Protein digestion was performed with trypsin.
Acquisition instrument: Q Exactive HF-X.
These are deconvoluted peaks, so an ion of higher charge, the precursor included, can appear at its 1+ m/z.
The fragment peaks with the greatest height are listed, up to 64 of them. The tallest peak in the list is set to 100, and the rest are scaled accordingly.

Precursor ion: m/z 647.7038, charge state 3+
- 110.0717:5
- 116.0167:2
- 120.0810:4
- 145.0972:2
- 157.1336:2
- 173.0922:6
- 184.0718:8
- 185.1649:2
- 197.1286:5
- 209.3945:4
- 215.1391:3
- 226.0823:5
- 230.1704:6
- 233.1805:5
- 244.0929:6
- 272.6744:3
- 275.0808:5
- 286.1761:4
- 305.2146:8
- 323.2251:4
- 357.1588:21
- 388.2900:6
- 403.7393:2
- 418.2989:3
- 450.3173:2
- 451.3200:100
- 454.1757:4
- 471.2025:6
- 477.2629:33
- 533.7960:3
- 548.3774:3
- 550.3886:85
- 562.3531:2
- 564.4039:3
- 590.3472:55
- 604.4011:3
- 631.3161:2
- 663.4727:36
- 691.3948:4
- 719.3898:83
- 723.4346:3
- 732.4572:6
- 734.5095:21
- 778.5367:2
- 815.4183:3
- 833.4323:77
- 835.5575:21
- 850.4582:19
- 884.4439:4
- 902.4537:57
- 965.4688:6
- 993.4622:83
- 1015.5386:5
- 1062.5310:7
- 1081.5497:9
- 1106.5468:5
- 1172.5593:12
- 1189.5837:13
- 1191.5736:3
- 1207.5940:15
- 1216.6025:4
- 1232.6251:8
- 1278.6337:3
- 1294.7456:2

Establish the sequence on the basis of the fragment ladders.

The precursor m/z of 647.7038 at charge 3+ translates to a neutral mass of 1940.090 Da.

y series from the C-terminal end, starting value H2O + H+ (19.018):
y1 451.3200: +432.3022 = K(+304.21)
y2 550.3886: +99.0686 = V
y3 663.4727: +113.0841 = L/I
y4 734.5095: +71.0368 = A
y5 835.5575: +101.0480 = T
From the final y ion to the full peptide (MH+): 1105.54 = a stretch of undetermined residues

b series from the N-terminal end, starting value H+ (1.007):
b2 477.2629: +476.2556 = maybe D + G, after taking off the terminal +304.21; order not shown
b3 590.3472: +113.0843 = L/I
b4 719.3898: +129.0426 = E
b5 833.4323: +114.0425 = N
b6 993.4622: +160.0299 = C(+57.02)
b7 1106.5468: +113.0846 = L/I
b8 1207.5940: +101.0472 = T
b9 1278.6337: +71.0397 = A
Mass difference, last b ion to MH+ minus H2O: 644.45 = a stretch of undetermined residues

Sequence with mass gaps: <gap 476.2556>LENC[Carbamidomethyl]LTALVK[TMTpro]. I and L are not distinguished.

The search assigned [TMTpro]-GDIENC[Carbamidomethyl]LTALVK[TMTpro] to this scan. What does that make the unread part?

- [TMTpro]-GD: calculated 476.256, observed 476.2556
Calculated mass 1940.090 Da; observed 1940.090 Da.

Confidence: 99%
Identified fragments: y1 451.3200, y2 550.3886, y3 663.4727, y4 734.5095, y5 835.5575, b2 477.2629, b3 590.3472, b4 719.3898, b5 833.4323, b6 993.4622, b7 1106.5468, b8 1207.5940, b9 1278.6337, b5-H2O 815.4183, b8-H2O 1189.5837, a3 562.3531, a4 691.3948, a6 965.4688, int. TA-CO 145.0972, int. TA 173.0922, int. LT-H2O 197.1286, int. LT 215.1391, int. EN-H2O 226.0823, int. EN 244.0929, int. NC[Carbamidomethyl] 275.0808, int. LTA 286.1761, intact tag 305.2146